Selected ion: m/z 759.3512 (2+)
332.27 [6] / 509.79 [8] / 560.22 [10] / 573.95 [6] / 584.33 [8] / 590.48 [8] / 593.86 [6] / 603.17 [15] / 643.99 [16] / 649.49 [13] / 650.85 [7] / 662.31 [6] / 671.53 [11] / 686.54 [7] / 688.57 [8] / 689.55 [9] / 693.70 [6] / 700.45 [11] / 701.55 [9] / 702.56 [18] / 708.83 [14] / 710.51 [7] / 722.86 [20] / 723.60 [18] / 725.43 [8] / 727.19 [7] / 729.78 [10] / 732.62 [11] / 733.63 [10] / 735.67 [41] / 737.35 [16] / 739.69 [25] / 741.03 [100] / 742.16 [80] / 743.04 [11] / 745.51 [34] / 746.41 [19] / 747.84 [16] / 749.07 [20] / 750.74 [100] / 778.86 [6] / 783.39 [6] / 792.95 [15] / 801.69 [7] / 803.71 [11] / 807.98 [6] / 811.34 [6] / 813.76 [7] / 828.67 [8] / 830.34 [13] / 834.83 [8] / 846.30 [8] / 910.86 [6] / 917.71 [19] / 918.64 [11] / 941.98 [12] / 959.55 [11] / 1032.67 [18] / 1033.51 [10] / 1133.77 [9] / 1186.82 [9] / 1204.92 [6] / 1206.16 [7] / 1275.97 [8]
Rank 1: QNAATDTQEQQQR (prob. 0.99)
Molecular formula: C58H96N22O26 | Calculated monoisotopic mass: 1516.6866 Da | Precursor error: +0.8 ppm | Bond coverage: 7 of 12 | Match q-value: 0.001 | Residues whose order the peaks leave open: Q1-A3, Q10-R13
Matched peaks: parent-H2O^2 at 750.74 | y7 at 917.71 | y8 at 1032.67 | b7 at 702.56 | y10^2 at 603.17 | b8 at 830.34 | b9 at 959.55 | y7 isotope at 918.64 | y5-NH3 at 671.53 | y8 isotope at 1033.51 | y9 at 1133.77 | b6-NH3 at 584.33 | y5 at 688.57 | y12-H2O^2 at 686.54 | y10 at 1204.92

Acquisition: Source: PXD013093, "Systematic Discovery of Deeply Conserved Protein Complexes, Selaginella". Organism of origin: Selaginella moellendorffii. Experimental condition: run type: fraction series; material: green tissue; extract: native protein extract, size exclusion chromatography; fraction: SEC fraction 20. Peptides were produced with trypsin as the protease. Instrument | Orbitrap Fusion Lumos. Fragment tolerance: 0.5 m/z.